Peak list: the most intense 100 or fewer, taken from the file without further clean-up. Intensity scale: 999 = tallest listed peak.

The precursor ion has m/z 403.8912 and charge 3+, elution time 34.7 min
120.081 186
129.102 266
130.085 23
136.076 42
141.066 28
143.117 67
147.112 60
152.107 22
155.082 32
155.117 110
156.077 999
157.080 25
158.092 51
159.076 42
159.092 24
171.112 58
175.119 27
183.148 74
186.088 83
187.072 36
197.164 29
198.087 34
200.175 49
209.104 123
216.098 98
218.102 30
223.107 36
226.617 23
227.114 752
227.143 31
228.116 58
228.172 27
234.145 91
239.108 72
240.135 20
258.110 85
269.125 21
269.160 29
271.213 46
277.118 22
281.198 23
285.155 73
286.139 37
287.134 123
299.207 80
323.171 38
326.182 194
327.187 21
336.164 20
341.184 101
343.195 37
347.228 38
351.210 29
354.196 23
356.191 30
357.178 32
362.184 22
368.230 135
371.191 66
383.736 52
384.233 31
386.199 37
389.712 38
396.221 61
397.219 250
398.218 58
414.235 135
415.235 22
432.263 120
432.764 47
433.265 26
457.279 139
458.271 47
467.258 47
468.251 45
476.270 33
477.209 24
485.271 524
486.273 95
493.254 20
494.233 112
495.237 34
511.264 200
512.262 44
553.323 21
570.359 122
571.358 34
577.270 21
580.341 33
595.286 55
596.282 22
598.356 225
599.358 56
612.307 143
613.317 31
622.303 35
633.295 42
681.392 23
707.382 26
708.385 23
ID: KVADALTNAVAH 0.99
Modified residues: none
Chemical formula: C52H88N16O17
Calculated monoisotopic mass: 1208.6513 Da
Error: +0.4 ppm
Matched intensity: 71%
Bond coverage: 10 of 11
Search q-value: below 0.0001
Source protein: Hemoglobin subunit alpha (HBA1, P69905)
Taxon: Homo sapiens
Peak annotations: y1 at 156.077, y2 at 227.114, y3 at 326.182, y4 at 397.219, y5 at 511.264, y6 at 612.307, b2 at 228.172, b3 at 299.207, b4 at 414.235, b5 at 485.271, b6 at 598.356, y2-H2O at 209.104, y5-NH3 at 494.233, y6-NH3 at 595.286, y7-H2O at 707.382, y7-H2O++ at 354.196, y8-H2O++ at 389.712, b3-H2O at 281.198, b4-H2O at 396.221, b5-H2O at 467.258, b6-H2O at 580.341, b7-H2O at 681.392, a2 at 200.175, a3 at 271.213, a5 at 457.279, a6 at 570.359, internal VA-CO at 143.117, internal NA-CO at 158.092, internal AD-CO at 159.076, internal VA at 171.112, internal NA at 186.088, internal AD at 187.072, internal TN-H2O at 198.087, internal TN at 216.098, internal ADA at 258.110, internal TNA-H2O at 269.125, internal NAV at 285.155, internal VAD at 286.139, internal TNA at 287.134, internal NAVA at 356.191, internal VADA at 357.178, internal ADAL at 371.191, y1 iso1 at 157.080, y2 iso1 at 228.116, y3 iso1 at 327.187, y4 iso1 at 398.218, b4 iso1 at 415.235, b5 iso1 at 486.273, y5-NH3 iso1 at 495.237, a6 iso1 at 571.358, b6 iso1 at 599.358, y7-H2O iso1 at 708.385

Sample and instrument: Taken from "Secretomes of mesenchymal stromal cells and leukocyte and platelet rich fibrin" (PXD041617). Material from Homo sapiens was analysed. Recorded for this sample: material: L-PRF conditioned medium; extract: conditioned medium, 3 kDa ultrafiltration. The peptides result from digestion with trypsin. Run on LTQ Orbitrap Elite, fragmented with HCD.